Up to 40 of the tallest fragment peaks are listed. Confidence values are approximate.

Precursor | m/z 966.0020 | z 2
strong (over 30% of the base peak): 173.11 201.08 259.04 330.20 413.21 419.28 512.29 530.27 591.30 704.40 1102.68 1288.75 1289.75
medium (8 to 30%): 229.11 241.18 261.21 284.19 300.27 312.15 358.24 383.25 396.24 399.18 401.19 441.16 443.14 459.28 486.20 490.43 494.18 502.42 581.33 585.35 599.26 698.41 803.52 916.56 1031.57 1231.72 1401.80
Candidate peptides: {"TVEEAIGEADIVITATGNK": "99%"}
Mods: none; Formula: C82H139N21O32; Precursor error: -0.0 ppm; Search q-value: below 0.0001; Source protein: Adenosylhomocysteinase (ahcY, A4ZHR8); Position in protein: 314-332; Precursor neutral mass: 1929.989 Da
Annotated peaks: 173.11 a2 | 201.08 b2 | 261.21 y2 | 300.27 y3-H2O | 312.15 b3-H2O | 330.20 b3 | 401.19 y4-H2O | 419.28 y4 | 441.16 b4-H2O | 459.28 b4 | 490.43 y5 | 502.42 a5 | 512.29 b5-H2O | 530.27 b5 | 591.30 y6 | 704.40 y7 | 803.52 y8 | 916.56 y9 | 1031.57 y10 | 1102.68 y11 | 1231.72 y12 | 1288.75 y13 | 1289.75 y13 iso1 | 1401.80 y14

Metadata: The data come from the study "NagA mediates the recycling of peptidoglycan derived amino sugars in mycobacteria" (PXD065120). The sample analysed here came from Mycolicibacterium smegmatis. Recorded for this sample: material: whole cells; medium: Middlebrook 7H9; time: mid-exponential phase (OD600 0.8); genotype: wild type. Enzymatic digestion was performed using trypsin. MS used: Orbitrap Fusion. Fragment masses are of low resolution, good to about 0.5 m/z.